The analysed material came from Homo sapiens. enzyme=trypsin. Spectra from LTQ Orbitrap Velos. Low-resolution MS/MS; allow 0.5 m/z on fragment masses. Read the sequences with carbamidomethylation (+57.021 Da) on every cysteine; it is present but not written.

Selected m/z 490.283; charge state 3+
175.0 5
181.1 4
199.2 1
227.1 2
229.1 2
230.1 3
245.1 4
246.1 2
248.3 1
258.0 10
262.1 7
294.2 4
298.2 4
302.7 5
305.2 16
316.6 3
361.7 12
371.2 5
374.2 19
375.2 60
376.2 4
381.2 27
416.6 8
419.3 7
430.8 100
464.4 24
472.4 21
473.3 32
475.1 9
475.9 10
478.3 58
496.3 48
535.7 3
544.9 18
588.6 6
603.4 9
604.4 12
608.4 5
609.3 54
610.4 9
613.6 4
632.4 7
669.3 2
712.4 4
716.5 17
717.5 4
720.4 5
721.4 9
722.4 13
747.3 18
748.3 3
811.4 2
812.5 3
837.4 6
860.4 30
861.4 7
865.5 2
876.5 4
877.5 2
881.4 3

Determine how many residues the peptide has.
Peptide length = 12 residues.

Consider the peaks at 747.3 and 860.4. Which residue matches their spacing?
Difference 113.1, in line with leucine or isoleucine (L/I) (residue mass 113.1).

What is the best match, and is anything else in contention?
VR[+6.0201]PCIDLIDSLR[+6.0201]
Conf.: 99%

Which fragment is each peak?
181.1	y1
245.1	b2-NH3
262.1	b2
294.2	y2
305.2	y5++
361.7	y6++
374.2	b6++
381.2	y3
419.3	y7++
430.8	b7++
475.9	y8++
478.3	b8-H2O++ or y4-H2O
496.3	y4
544.9	b9++
604.4	y10++ or a5
609.3	y5
610.4	y5 M+1
632.4	b5
722.4	y6
747.3	b6
748.3	b6 M+1
837.4	y7
860.4	b7
861.4	b7 M+1

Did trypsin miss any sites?
No missed cleavages.